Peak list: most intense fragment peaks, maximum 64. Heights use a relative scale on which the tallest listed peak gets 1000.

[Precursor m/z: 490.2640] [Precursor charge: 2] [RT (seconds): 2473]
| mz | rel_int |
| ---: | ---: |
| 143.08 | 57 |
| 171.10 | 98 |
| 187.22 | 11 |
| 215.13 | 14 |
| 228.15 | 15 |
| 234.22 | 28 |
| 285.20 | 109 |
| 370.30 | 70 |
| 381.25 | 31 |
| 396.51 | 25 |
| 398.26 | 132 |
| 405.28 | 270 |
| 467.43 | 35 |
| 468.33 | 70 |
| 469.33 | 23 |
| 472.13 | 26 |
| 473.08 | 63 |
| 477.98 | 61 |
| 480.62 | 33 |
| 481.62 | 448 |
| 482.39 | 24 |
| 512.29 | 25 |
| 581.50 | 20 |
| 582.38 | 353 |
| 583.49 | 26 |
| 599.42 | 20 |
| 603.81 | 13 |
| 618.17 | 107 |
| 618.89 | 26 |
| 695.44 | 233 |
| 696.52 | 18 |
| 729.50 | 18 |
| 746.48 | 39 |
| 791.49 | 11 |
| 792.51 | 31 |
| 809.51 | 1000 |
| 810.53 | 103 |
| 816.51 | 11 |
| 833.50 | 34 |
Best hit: GININSFSK
How sure: 0.99
Competing matches: nothing close
Formula: C43H70N12O14; Calculated mass: 978.5134 Da; Error: +0.0 ppm; Share of listed intensity explained: 84%; Cleavages seen: 7 of 8; Taxon: Clostridioides difficile; Observed mass: 978.513 Da
Interpreted peaks:
ion	m/z
y2	234.22
y4	468.33
y5	582.38
y6	695.44
y7	809.51
y7 2+	405.28
b2	171.10
b3	285.20
b4	398.26
b5	512.29
b6	599.42
b7	746.48
b8	833.50
y7-H2O	791.49
y7-NH3	792.51
a4	370.30
parent-H2O 2+	481.62
y4 13C	469.33
y5 13C	583.49
y6 13C	696.52
y7 13C	810.53

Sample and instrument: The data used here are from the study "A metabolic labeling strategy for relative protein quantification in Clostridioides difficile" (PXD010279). The sample derives from Clostridioides difficile 630. Cytosolic protein from sonicated cells, 14N sample mixed 1:1 with 15N heavy standard, SDS-PAGE with 10 gel slices, in-gel trypsin digestion, iRT peptides; nanoLC C18 80 min gradient, LTQ Orbitrap Velos Pro, top-20 DDA. Conditions of this sample: strain: 630Δerm; material: cells; extract: cytosolic protein fraction; medium: brain heart infusion (BHI) complex medium; time: late exponential phase; internal standard: 15N-labelled cells grown on 15N-CDCM. Proteins were cut into peptides with trypsin. Acquisition: CID on LTQ Orbitrap Velos. MS2 resolution: low (0.5 m/z tolerance).